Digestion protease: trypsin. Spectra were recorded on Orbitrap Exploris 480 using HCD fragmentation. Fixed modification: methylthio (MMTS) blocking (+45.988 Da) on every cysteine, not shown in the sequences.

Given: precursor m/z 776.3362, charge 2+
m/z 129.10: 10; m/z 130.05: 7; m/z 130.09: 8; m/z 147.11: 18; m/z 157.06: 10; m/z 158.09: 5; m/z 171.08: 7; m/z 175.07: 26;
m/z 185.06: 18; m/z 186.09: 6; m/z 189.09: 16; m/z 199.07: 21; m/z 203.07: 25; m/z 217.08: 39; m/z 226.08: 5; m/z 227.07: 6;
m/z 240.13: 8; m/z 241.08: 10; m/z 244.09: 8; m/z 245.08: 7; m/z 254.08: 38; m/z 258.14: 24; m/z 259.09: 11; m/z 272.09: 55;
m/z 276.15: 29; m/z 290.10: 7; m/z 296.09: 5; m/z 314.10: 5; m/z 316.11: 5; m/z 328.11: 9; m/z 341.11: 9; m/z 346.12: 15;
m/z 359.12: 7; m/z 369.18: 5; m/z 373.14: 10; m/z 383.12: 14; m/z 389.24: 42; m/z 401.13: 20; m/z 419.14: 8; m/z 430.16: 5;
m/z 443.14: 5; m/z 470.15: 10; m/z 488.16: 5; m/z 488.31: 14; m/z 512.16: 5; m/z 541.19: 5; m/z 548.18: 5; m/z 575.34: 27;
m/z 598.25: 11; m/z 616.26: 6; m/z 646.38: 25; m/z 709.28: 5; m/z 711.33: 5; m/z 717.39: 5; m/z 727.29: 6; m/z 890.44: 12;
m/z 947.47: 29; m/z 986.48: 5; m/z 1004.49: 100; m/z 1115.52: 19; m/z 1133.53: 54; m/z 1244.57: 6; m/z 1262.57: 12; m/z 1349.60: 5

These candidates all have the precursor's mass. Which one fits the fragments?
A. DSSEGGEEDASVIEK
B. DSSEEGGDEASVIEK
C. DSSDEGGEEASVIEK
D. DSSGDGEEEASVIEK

B
Looking at matched b and y ions, we get 13 for A, 16 for B, 10 for C and 10 for D.

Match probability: 99%
Peak identities: 147.11 y1+ | 276.15 y2+ | 389.24 y3+ | 488.31 y4+ | 575.34 y5+ | 646.38 y6+ | 890.44 y8+ | 947.47 y9+ | 1004.49 y10+ | 1133.53 y11+ | 1262.57 y12+ | 1349.60 y13+ | 203.07 b2+ | 290.10 b3+ | 419.14 b4+ | 548.18 b5+ | 129.10 y1-H2O+ | 130.09 y1-NH3+ | 258.14 y2-H2O+ | 986.48 y10-H2O+ | 1115.52 y11-H2O+ | 1244.57 y12-H2O+ | 185.06 b2-H2O+ | 272.09 b3-H2O+ | 401.13 b4-H2O+ | 175.07 a2+ | 189.09 int SE-CO | 199.07 int SE-H2O | 217.08 int SE | 226.08 int EGG-H2O | 227.07 int DE-H2O | 241.08 int EE-H2O | 244.09 int EGG | 245.08 int DE | 259.09 int EE | 316.11 int EEG | 328.11 int SEE-H2O | 346.12 int SEE | 359.12 int EGGD | 373.14 int EEGG